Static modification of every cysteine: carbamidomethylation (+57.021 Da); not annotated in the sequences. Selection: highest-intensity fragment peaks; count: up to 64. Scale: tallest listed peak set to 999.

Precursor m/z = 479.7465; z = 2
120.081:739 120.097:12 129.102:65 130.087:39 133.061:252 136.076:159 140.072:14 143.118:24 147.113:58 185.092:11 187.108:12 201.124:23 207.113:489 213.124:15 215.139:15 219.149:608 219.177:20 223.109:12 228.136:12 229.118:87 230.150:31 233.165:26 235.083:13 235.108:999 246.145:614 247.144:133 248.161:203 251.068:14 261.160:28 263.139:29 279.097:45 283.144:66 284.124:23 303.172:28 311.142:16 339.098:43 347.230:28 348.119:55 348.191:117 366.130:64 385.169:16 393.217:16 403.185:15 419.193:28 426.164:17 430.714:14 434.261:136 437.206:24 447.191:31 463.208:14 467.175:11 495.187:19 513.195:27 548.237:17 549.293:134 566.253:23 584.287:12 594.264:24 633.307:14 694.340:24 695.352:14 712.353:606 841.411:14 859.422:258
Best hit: VFYDSVTK, probability 99%
Mods: none | Intensity explained: 53% | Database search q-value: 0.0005 | Measured neutral mass: 957.478 Da
Labelled peaks:
147.113 y1
248.161 y2
347.230 y3
434.261 y4
549.293 y5
712.353 y6
859.422 y7
247.144 b2
129.102 y1-H2O
130.087 y1-NH3
230.150 y2-H2O
694.340 y6-H2O
841.411 y7-H2O
219.149 a2
187.108 SV internal
201.124 VT internal
279.097 YD internal
283.144 FY-CO internal
311.142 FY internal
348.119 YDS-H2O internal
366.130 YDS internal
403.185 DSVT internal
426.164 FYD internal
513.195 FYDS internal
120.081 imm(F)
136.076 imm(Y)

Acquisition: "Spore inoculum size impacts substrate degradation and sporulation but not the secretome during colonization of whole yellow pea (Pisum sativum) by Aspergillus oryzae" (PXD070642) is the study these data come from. The study's record names Lathyrus oleraceus and Aspergillus oryzae RIB40. The protease here was trypsin. The mass spectrometer used for acquisition was Orbitrap Exploris 480.